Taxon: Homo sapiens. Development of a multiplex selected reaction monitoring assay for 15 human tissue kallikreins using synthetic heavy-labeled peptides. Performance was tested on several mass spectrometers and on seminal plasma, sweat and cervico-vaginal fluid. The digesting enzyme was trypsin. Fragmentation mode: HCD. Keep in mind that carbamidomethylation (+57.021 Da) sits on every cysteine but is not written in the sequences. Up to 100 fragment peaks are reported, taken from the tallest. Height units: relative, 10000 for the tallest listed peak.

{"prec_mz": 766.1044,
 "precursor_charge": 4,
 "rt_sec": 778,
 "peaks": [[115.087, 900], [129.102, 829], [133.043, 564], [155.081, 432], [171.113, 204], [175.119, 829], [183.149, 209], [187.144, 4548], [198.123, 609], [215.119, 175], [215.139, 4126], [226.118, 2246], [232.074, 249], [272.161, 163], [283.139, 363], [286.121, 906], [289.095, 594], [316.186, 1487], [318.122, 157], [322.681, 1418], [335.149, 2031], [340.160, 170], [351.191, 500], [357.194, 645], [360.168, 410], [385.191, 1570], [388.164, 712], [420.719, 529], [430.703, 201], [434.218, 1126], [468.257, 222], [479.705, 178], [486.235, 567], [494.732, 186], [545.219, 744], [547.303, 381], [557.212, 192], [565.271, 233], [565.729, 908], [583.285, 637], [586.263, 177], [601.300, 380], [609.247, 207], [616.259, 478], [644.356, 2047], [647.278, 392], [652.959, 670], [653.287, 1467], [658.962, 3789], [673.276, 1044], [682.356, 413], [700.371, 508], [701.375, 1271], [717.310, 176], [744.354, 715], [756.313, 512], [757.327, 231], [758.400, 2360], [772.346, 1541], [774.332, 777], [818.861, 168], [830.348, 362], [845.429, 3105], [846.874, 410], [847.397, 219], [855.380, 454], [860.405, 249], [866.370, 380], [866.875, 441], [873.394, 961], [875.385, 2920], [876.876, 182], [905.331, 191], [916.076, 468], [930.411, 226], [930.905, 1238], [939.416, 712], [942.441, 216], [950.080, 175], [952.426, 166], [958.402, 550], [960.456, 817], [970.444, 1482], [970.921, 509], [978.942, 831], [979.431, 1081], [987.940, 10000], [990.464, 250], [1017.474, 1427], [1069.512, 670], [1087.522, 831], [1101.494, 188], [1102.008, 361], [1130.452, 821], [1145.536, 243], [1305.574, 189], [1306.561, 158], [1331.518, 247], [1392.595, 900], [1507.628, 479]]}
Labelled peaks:
y1 +R 175.119
y2 +C 335.149
y3 +V 434.218
y4 +L 547.303
y5 +P 644.356
y5++ 322.681
y6 +G 701.375
y6++ 351.191
y7 +G 758.400
y8 +S 845.429
y9 +D 960.456
y10 +G 1017.474
y11 +Q 1145.536
y12 +C 1305.574
y12++ 653.287
y13 +S 1392.595
y14 +D 1507.628
y16++ +GK 846.874
y17++ +G 875.385
y18++ +Q 939.416
y19++ +P 987.940
y19+++ 658.962
y22++ +AGV 1101.494
y27+++ 916.076
b2 +TI 215.139
b3 +T 316.186
b6 +PGM 601.300
b7 +V 700.371
b8 +C 860.405
b11 +AGV 1087.522
y2-NH3 318.122
y9-H2O 942.441
y17-H2O++ 866.370
y17-NH3++ 866.875
y18-H2O++ 930.411
y18-NH3++ 930.905
y19-H2O++ 978.942
y19-NH3++ 979.431
b6-H2O 583.285
b7-H2O 682.356
b10-H2O 970.444
b11-H2O 1069.512
a2 187.144
int. PG 155.081
int. PQ-CO 198.123
int. PQ 226.118
int. CA 232.074
int. PQG 283.139
int. PGM 286.121
int. CQ 289.095
int. PQGG 340.160
int. PGMV 385.191
int. VCAG 388.164
int. PQGGK 468.257
int. PGMVC 545.219
int. PGMVCA 616.259
C(cam) immonium 133.043
Rank 1: TITPGMVCAGVPQGGKDSCQGDSGGPLVCR
Confidence in the match: 0.99
PTMs: only the fixed ones
Elemental formula: C123H205N39O44S4
Calculated monoisotopic mass: 3060.3885 Da
Explained intensity: 79%
Cleavages seen: 23 of 29
From protein: Kallikrein-14 (KLK14, Q9P0G3)
Location: 198-227
Neutral mass: 3060.388 Da
Order not shown by the fragments: T1-I2, P4-M6, A9-V11, G15-K16